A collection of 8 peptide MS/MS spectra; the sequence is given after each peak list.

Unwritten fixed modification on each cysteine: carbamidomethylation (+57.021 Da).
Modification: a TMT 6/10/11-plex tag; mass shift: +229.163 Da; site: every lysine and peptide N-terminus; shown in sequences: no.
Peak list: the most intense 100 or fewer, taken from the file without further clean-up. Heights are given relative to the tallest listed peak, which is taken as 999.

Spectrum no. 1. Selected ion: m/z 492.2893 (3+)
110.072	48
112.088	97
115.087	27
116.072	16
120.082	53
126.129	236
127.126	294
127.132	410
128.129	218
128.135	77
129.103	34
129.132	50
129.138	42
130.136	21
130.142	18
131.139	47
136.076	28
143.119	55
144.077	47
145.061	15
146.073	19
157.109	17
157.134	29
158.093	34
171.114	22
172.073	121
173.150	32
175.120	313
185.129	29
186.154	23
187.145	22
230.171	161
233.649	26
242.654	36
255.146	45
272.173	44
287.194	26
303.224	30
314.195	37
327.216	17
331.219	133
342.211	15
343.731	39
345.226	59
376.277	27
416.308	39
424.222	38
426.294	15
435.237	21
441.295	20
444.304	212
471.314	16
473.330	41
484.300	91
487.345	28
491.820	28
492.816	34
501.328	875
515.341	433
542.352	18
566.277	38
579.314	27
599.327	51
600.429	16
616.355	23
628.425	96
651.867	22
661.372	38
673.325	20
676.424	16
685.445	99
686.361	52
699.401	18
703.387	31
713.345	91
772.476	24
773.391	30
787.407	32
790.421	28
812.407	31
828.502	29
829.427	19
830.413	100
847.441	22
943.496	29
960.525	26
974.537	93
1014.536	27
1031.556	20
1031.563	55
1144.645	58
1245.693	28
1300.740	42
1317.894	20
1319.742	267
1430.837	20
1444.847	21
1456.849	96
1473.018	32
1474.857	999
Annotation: [(175.120, "y1"), (501.328, "y4"), (616.355, "y5"), (703.387, "y6"), (790.421, "y7"), (847.441, "y8"), (424.222, "y8^2+"), (960.525, "y9"), (331.219, "b1"), (444.304, "b2"), (515.341, "b3"), (628.425, "b4"), (685.445, "b5"), (772.476, "b6"), (974.537, "b8"), (1031.556, "b9"), (1144.645, "b10"), (1300.740, "b11"), (157.109, "y1-18"), (158.093, "y1-17"), (314.195, "y2-17"), (484.300, "y4-17"), (242.654, "y4-17^2+"), (599.327, "y5-17"), (686.361, "y6-17"), (773.391, "y7-17"), (829.427, "y8-18"), (830.413, "y8-17"), (943.496, "y9-17"), (1014.536, "y10-17"), (426.294, "b2-18"), (303.224, "a1"), (416.308, "a2"), (487.345, "a3"), (600.429, "a4"), (1474.857, "p"), (143.119, "internal-LG-28"), (145.061, "internal-GS"), (157.134, "internal-IA-28"), (171.114, "internal-LG"), (185.129, "internal-IA"), (327.216, "internal-GLR"), (112.088, "Imm-R-17"), (230.171, "cleaved tag"), (126.129, "reporter"), (127.126, "reporter"), (127.132, "reporter"), (128.129, "reporter"), (128.135, "reporter"), (129.132, "reporter"), (129.138, "reporter"), (130.136, "reporter"), (130.142, "reporter"), (131.139, "reporter")]
Best match: TIALGSSDGLRR [99%]
Modifications: only the fixed ones; Molecular formula: C59[13C]4H112N19[15N]O20; Monoisotopic mass: 1473.8466 Da; Source protein: ATP synthase subunit beta (atpD, Q0K5M7); Protein positions: 60-71; Organism: Cupriavidus necator; Observed mass: 1473.846 Da

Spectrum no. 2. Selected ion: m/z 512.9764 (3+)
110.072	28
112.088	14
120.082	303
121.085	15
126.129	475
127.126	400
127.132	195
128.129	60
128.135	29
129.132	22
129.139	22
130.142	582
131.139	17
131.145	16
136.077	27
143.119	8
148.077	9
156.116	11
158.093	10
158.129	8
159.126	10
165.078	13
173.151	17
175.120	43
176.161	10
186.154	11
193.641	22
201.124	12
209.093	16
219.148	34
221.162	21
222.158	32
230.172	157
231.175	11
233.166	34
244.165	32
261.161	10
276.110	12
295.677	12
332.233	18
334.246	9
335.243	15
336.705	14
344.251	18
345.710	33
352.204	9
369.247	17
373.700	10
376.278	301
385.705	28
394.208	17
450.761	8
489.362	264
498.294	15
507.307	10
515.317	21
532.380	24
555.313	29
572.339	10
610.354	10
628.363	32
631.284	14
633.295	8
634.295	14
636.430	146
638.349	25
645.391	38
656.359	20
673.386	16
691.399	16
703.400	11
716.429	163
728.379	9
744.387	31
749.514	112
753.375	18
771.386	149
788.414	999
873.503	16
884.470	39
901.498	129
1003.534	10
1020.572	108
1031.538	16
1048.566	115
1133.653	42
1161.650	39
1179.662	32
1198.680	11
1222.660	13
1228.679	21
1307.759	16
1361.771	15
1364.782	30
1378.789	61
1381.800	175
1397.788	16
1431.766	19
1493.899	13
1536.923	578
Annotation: [(376.278, "y1"), (489.362, "y2"), (636.430, "y3"), (749.514, "y4"), (193.641, "b1^2+"), (515.317, "b2"), (572.339, "b3"), (673.386, "b4"), (788.414, "b5"), (901.498, "b6"), (1048.566, "b7"), (1161.650, "b8"), (1133.653, "y8-18"), (498.294, "b2-17"), (555.313, "b3-17"), (656.359, "b4-17"), (771.386, "b5-17"), (385.705, "b5-18^2+"), (884.470, "b6-17"), (1031.538, "b7-17"), (645.391, "a4"), (873.503, "a6"), (1020.572, "a7"), (507.307, "p-17^3+"), (1536.923, "p"), (233.166, "internal-LF-28"), (261.161, "internal-LF"), (112.088, "Imm-R-17"), (120.082, "Imm-F"), (230.172, "cleaved tag"), (126.129, "reporter"), (127.126, "reporter"), (127.132, "reporter"), (128.129, "reporter"), (128.135, "reporter"), (129.132, "reporter"), (129.139, "reporter"), (130.142, "reporter"), (131.139, "reporter"), (131.145, "reporter"), (121.085, "Imm-F isotope"), (231.175, "cleaved tag isotope")]
Best match: REGTDLFLK [99%]
Modifications: only the fixed ones; Molecular formula: C64[13C]8H119N15[15N]2O19; Monoisotopic mass: 1535.9077 Da; Source protein: Small ribosomal subunit protein uS4 (rpsD, Q0K644); Protein positions: 14-22; Organism: Cupriavidus necator; Observed mass: 1535.907 Da

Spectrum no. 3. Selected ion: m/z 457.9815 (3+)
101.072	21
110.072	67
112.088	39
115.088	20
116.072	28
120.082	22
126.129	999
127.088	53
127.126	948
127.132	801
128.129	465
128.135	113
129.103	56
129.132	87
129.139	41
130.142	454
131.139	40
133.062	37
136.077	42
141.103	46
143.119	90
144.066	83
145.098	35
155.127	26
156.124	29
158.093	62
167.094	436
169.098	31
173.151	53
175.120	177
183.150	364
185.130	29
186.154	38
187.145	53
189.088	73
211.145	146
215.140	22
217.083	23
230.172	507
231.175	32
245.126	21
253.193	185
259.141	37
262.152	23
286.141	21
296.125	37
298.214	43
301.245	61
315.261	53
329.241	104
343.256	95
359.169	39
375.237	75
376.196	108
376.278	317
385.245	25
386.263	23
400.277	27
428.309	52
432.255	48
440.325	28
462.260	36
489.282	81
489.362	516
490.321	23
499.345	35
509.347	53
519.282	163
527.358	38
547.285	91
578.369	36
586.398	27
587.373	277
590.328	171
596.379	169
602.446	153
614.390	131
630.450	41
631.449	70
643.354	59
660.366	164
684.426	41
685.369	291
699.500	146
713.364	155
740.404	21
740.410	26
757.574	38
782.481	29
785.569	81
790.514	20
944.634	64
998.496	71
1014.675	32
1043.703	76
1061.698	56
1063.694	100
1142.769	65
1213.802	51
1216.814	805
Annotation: [(376.278, "y1"), (490.321, "y3"), (587.373, "y4"), (944.634, "y5"), (1043.703, "y6"), (329.241, "b1"), (428.309, "b2"), (785.569, "b3"), (301.245, "a1"), (757.574, "a3"), (230.172, "cleaved tag"), (126.129, "reporter"), (127.126, "reporter"), (127.132, "reporter"), (128.129, "reporter"), (128.135, "reporter"), (129.132, "reporter"), (129.139, "reporter"), (130.142, "reporter"), (131.139, "reporter"), (231.175, "cleaved tag isotope")]
Best match: VVKPGGK [90%]
Modifications: only the fixed ones; Molecular formula: C55[13C]12H117N12[15N]3O14; Monoisotopic mass: 1370.9218 Da; Source protein: Ubiquinone/menaquinone biosynthesis C-methyltransferase UbiE (ubiE, Q0KEH6); Protein positions: 152-158; Organism: Cupriavidus necator; Observed mass: 1370.923 Da

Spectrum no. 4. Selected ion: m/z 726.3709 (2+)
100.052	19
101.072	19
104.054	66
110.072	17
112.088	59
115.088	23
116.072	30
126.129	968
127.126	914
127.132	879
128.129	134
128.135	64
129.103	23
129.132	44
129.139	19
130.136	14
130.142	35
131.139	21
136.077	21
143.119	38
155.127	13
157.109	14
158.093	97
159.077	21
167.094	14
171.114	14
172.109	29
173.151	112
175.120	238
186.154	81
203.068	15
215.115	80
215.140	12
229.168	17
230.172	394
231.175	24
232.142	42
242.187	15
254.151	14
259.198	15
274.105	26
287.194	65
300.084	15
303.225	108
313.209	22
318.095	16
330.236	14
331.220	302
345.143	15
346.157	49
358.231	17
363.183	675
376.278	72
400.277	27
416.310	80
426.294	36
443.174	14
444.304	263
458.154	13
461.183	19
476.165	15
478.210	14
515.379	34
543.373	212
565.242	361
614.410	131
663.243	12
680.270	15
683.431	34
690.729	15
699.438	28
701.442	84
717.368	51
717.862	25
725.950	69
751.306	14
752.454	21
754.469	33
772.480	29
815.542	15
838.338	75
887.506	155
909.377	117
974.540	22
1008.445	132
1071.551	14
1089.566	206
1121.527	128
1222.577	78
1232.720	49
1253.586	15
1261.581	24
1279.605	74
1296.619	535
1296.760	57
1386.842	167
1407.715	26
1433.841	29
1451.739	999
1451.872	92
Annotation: [(175.120, "y1"), (232.142, "y2"), (363.183, "y3"), (478.210, "y4"), (565.242, "y5"), (680.270, "y6"), (751.306, "y7"), (838.338, "y8"), (909.377, "y9"), (1008.445, "y10"), (1121.527, "y11"), (331.220, "b1"), (444.304, "b2"), (543.373, "b3"), (614.410, "b4"), (701.442, "b5"), (772.480, "b6"), (887.506, "b7"), (974.540, "b8"), (1089.566, "b9"), (157.109, "y1-18"), (158.093, "y1-17"), (215.115, "y2-17"), (346.157, "y3-17"), (461.183, "y4-17"), (663.243, "y6-17"), (426.294, "b2-18"), (683.431, "b5-18"), (754.469, "b6-18"), (1071.551, "b9-18"), (303.225, "a1"), (416.310, "a2"), (515.379, "a3"), (717.368, "p-18^2+"), (1451.739, "p"), (143.119, "internal-VA-28"), (159.077, "internal-AS"), (171.114, "internal-VA"), (203.068, "internal-DS"), (274.105, "internal-SAD"), (300.084, "internal-DSD-18"), (318.095, "internal-DSD"), (345.143, "internal-ASAD"), (104.054, "Imm-M"), (112.088, "Imm-R-17"), (230.172, "cleaved tag"), (126.129, "reporter"), (127.126, "reporter"), (127.132, "reporter"), (128.129, "reporter"), (128.135, "reporter"), (129.132, "reporter"), (129.139, "reporter"), (130.136, "reporter"), (130.142, "reporter"), (131.139, "reporter"), (231.175, "cleaved tag isotope")]
Best match: TIVASADSDMGR [99%]
Modifications: only the fixed ones; Molecular formula: C56[13C]4H103N16[15N]O22S; Monoisotopic mass: 1450.7289 Da; Source protein: 2-oxoglutarate dehydrogenase E1 component (odhA, Q59106); Protein positions: 78-89; Organism: Cupriavidus necator; Observed mass: 1450.727 Da

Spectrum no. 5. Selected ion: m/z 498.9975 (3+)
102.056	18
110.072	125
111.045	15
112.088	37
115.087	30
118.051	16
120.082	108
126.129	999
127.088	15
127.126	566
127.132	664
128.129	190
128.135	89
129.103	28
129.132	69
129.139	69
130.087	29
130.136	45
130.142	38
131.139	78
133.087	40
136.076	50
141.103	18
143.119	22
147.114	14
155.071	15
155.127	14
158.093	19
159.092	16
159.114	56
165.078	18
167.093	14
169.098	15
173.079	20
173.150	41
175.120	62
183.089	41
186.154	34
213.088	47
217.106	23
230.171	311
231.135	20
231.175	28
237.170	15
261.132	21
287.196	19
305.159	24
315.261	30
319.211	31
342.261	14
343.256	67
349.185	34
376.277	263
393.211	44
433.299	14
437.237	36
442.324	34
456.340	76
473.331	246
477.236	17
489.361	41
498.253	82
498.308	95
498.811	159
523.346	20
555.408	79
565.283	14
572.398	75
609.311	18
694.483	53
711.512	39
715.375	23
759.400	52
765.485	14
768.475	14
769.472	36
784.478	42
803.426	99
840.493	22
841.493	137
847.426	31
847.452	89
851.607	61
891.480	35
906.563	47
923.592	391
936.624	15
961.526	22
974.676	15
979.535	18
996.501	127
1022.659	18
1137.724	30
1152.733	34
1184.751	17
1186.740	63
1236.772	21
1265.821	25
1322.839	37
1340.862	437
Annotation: [(376.277, "y1"), (473.331, "y2"), (237.170, "y2^2+"), (572.398, "y3"), (784.478, "y5"), (1152.733, "y8"), (343.256, "b1"), (456.340, "b2"), (555.408, "b3"), (711.512, "b4"), (923.592, "b6"), (1022.659, "b7"), (694.483, "b4-17"), (906.563, "b6-17"), (315.261, "a1"), (112.088, "Imm-R-17"), (230.171, "cleaved tag"), (126.129, "reporter"), (127.126, "reporter"), (127.132, "reporter"), (128.129, "reporter"), (128.135, "reporter"), (129.132, "reporter"), (129.139, "reporter"), (130.136, "reporter"), (130.142, "reporter"), (131.139, "reporter"), (231.175, "cleaved tag isotope")]
Best match: LLVRPDVPK [99%]
Modifications: only the fixed ones; Molecular formula: C64[13C]8H125N15[15N]2O16; Monoisotopic mass: 1493.9699 Da; Source protein: ATPase (H16_A2322, Q0K9A3); Protein positions: 50-58; Organism: Cupriavidus necator; Observed mass: 1493.971 Da

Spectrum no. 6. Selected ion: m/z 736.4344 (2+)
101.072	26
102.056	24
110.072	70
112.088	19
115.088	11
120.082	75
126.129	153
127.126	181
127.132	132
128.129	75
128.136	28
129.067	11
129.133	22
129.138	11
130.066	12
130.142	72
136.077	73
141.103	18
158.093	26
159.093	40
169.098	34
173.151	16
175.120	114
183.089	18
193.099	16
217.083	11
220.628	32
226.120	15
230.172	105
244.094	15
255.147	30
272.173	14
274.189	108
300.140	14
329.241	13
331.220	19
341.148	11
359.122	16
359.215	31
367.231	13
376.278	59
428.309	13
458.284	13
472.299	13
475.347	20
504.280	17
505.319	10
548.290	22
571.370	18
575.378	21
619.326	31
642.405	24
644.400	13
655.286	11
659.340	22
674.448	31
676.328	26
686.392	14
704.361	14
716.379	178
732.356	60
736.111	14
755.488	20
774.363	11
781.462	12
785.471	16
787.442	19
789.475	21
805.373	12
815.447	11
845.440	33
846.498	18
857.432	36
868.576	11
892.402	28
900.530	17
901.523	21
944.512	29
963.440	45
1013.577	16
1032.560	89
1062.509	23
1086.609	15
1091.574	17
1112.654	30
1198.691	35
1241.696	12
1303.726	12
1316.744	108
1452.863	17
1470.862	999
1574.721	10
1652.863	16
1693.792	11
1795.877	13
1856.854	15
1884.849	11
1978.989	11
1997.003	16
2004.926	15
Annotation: [(175.120, "y1"), (274.189, "y2"), (901.523, "y9"), (359.215, "b1"), (472.299, "b2"), (571.370, "b3"), (642.405, "b4"), (755.488, "b5"), (868.576, "b6"), (1198.691, "b10"), (158.093, "y1-17"), (331.220, "a1"), (102.056, "Imm-E"), (112.088, "Imm-R-17"), (230.172, "cleaved tag"), (126.129, "reporter"), (127.126, "reporter"), (127.132, "reporter"), (128.129, "reporter"), (128.136, "reporter"), (129.133, "reporter"), (129.138, "reporter"), (130.142, "reporter")]
Best match: ELVAIIGSADVR [90%]
Modifications: only the fixed ones; Molecular formula: C62[13C]4H115N16[15N]O20; Monoisotopic mass: 1470.8609 Da; Source protein: Probable extra-cytoplasmic solute receptor (H16_A0337, Q0KET3); Protein positions: 273-284; Organism: Cupriavidus necator; Observed mass: 1470.854 Da

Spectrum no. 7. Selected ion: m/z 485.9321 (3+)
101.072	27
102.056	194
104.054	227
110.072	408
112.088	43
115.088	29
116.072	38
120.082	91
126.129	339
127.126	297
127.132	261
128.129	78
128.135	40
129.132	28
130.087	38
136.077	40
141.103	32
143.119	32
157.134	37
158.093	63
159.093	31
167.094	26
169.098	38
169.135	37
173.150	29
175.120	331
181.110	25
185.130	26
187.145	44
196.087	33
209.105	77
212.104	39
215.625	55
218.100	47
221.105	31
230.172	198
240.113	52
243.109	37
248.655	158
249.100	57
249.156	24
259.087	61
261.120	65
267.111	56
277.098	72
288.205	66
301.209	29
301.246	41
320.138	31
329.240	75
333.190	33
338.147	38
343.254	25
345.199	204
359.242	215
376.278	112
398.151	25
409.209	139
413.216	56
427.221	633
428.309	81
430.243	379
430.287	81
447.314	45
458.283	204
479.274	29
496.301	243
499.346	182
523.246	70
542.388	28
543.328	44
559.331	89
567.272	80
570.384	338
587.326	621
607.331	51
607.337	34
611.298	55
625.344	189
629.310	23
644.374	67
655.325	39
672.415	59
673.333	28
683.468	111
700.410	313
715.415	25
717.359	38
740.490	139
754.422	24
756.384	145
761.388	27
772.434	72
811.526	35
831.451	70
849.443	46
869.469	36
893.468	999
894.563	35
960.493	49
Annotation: [(175.120, "y1"), (288.205, "y2"), (359.242, "y3"), (496.301, "y4"), (248.655, "y4^2+"), (625.344, "y5"), (756.384, "y6"), (869.469, "y7"), (345.199, "b1"), (458.283, "b2"), (587.326, "b3"), (700.410, "b4"), (831.451, "b5"), (960.493, "b6"), (158.093, "y1-17"), (479.274, "y4-17"), (607.331, "y5-18"), (430.287, "a2"), (559.331, "a3"), (672.415, "a4"), (320.138, "internal-EHA-18"), (338.147, "internal-EHA"), (398.151, "internal-MEH"), (102.056, "Imm-E"), (104.054, "Imm-M"), (110.072, "Imm-H"), (112.088, "Imm-R-17"), (230.172, "cleaved tag"), (126.129, "reporter"), (127.126, "reporter"), (127.132, "reporter"), (128.129, "reporter"), (128.135, "reporter"), (129.132, "reporter"), (249.156, "y4^2+ isotope")]
Best match: DIELMEHALR [99%]
Modifications: only the fixed ones; Molecular formula: C60[13C]4H107N16[15N]O19S; Monoisotopic mass: 1454.7754 Da; Source protein: NAD-glutamate dehydrogenase (gudB, Q0KBX7); Protein positions: 541-550; Organism: Cupriavidus necator; Observed mass: 1454.774 Da

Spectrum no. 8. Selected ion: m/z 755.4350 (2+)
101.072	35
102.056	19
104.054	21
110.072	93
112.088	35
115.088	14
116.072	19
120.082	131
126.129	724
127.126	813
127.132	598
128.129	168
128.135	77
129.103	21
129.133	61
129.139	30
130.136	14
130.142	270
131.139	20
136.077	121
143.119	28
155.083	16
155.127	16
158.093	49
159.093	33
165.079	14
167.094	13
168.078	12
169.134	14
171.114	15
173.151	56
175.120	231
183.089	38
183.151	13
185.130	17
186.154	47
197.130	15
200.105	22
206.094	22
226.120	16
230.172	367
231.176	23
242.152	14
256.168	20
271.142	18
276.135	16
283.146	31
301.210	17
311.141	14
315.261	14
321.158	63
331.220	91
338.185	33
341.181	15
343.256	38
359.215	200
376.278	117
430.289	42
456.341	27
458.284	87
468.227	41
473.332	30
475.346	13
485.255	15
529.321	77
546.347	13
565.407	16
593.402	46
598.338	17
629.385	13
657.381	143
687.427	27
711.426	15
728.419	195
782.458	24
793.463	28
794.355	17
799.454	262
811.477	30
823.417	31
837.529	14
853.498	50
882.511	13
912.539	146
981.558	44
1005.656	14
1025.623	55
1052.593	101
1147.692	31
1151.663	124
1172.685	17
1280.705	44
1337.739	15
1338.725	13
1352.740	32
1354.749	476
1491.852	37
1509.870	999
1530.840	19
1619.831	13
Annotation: [(175.120, "y1"), (338.185, "y2"), (485.255, "y3"), (598.338, "y4"), (711.426, "y5"), (782.458, "y6"), (853.498, "y7"), (981.558, "y8"), (1052.593, "y9"), (1151.663, "y10"), (359.215, "b1"), (458.284, "b2"), (529.321, "b3"), (657.381, "b4"), (728.419, "b5"), (799.454, "b6"), (912.539, "b7"), (1025.623, "b8"), (1172.685, "b9"), (158.093, "y1-17"), (321.158, "y2-17"), (468.227, "y3-17"), (331.220, "a1"), (430.289, "a2"), (629.385, "a4"), (1509.870, "p"), (143.119, "internal-VA-28"), (171.114, "internal-VA"), (185.130, "internal-AL"), (200.105, "internal-AQ"), (256.168, "internal-AAL"), (271.142, "internal-AQA"), (283.146, "internal-FY-28"), (311.141, "internal-FY"), (101.072, "Imm-Q"), (102.056, "Imm-E"), (112.088, "Imm-R-17"), (120.082, "Imm-F"), (136.077, "Imm-Y"), (230.172, "cleaved tag"), (126.129, "reporter"), (127.126, "reporter"), (127.132, "reporter"), (128.129, "reporter"), (128.135, "reporter"), (129.133, "reporter"), (129.139, "reporter"), (130.136, "reporter"), (130.142, "reporter"), (131.139, "reporter"), (231.176, "cleaved tag isotope")]
Best match: EVAQAALLFYR [99%]
Modifications: only the fixed ones; Molecular formula: C68[13C]4H113N16[15N]O18; Monoisotopic mass: 1508.8554 Da; Source protein: Glutamate--tRNA ligase (gltX, Q0K926); Protein positions: 361-371; Organism: Cupriavidus necator; Observed mass: 1508.855 Da

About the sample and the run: The sample was taken from Cupriavidus necator H16. The study examines how Cupriavidus necator H16 responds to nitrogen limitation, which induces PHA bioplastic production. Cells were grown 48 h in minimal gluconate medium with full or limited ammonium. They were compared by expression proteomics and by TMT-labelled thermal proteome profiling of intact cells across a heat gradient. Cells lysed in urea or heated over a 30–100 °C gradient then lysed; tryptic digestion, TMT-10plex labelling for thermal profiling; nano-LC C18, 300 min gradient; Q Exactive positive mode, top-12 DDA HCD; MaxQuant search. Digestion enzyme: trypsin. MS used: Q Exactive. The peak lists were processed by MaxQuant, which moves fragments of known charge to their 1+ m/z.